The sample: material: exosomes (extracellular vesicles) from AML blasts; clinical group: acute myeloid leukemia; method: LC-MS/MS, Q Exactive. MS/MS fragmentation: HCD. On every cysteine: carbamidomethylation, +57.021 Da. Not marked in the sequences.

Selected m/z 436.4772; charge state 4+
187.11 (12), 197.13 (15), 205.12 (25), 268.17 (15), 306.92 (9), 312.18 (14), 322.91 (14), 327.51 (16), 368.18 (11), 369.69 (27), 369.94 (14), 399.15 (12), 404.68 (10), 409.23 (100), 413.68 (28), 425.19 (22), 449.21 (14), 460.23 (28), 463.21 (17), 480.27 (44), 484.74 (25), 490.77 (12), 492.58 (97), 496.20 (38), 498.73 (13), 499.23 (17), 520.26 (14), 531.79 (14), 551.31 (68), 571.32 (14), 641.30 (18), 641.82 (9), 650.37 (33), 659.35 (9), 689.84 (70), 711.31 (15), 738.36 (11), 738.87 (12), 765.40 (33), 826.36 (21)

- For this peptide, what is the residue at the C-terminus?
  R, arginine.

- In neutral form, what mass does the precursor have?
  1741.880 Da, calculated as (m/z − 1.00728) × 4.

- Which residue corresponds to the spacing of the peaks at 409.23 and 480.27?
  They sit 71.04 apart, and that matches alanine (A) (residue mass 71.04).

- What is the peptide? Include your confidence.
  APVPPGEDSKDVAAPHR (prob. 99%)

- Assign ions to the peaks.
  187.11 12 none
197.13 15 internal PV
205.12 25 y3++
268.17 15 b3+
306.92 9 none
312.18 14 y2+
322.91 14 none
327.51 16 y9+++
368.18 11 none
369.69 27 y14++++
369.94 14 y14++++ isotope
399.15 12 internal PGED
404.68 10 none
409.23 100 y3+
413.68 28 none
425.19 22 none
449.21 14 none
460.23 28 y13+++
463.21 17 none
480.27 44 y4+
484.74 25 none
490.77 12 y9++
492.58 97 y14+++
496.20 38 internal PPGED
498.73 13 none
499.23 17 none
520.26 14 none
531.79 14 none
551.31 68 y5+
571.32 14 none
641.30 18 y12++
641.82 9 none
650.37 33 y6+
659.35 9 none
689.84 70 y13++
711.31 15 none
738.36 11 y14++
738.87 12 y14++ isotope
765.40 33 y7+
826.36 21 none